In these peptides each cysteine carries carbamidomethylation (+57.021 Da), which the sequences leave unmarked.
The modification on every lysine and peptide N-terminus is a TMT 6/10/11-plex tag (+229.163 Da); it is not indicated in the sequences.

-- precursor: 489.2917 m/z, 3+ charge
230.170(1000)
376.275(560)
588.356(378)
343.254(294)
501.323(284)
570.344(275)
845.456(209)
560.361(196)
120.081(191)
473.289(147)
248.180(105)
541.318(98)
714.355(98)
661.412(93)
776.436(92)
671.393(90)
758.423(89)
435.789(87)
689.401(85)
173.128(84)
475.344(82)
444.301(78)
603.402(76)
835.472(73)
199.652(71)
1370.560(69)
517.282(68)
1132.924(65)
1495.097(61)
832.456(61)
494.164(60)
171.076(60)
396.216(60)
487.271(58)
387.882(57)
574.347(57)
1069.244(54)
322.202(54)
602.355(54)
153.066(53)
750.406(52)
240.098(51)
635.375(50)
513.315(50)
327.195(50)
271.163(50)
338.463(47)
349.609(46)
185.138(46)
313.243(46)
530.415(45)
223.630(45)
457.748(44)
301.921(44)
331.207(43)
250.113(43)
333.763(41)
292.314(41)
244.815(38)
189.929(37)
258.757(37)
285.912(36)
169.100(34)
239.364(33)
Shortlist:
1) LTGSTSSLNK [0.99]
PTMs: only the fixed ones | Theoretical neutral mass: 1464.8554 Da | Matched intensity: 58% | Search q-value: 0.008 | Precursor neutral mass: 1464.853 Da | Residues whose order the peaks leave open: L8-N9
Assigned peaks:
230.170: tag ion
376.275: y1
588.356: b4
343.254: b1
501.323: b3
570.344: b4-H2O
845.456: b7-H2O
560.361: a4
473.289: y2-NH3
661.412: a5
776.436: b6
671.393: b5-H2O
758.423: b6-H2O
689.401: b5
444.301: b2
603.402: y3

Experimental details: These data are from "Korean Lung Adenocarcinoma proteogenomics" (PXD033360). Sample species: Homo sapiens. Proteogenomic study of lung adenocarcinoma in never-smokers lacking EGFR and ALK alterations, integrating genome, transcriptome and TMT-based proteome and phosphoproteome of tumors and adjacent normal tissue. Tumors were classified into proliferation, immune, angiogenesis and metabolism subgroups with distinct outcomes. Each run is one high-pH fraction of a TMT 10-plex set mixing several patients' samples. Conditions of this sample: material: lung tissue; clinical group: never-smoker lung adenocarcinoma without EGFR or ALK alteration; extract: tryptic peptides, high-pH reversed-phase fraction, global proteome; fraction: 12. Proteolytic enzyme: trypsin. Instrument = Q Exactive; fragmentation = HCD.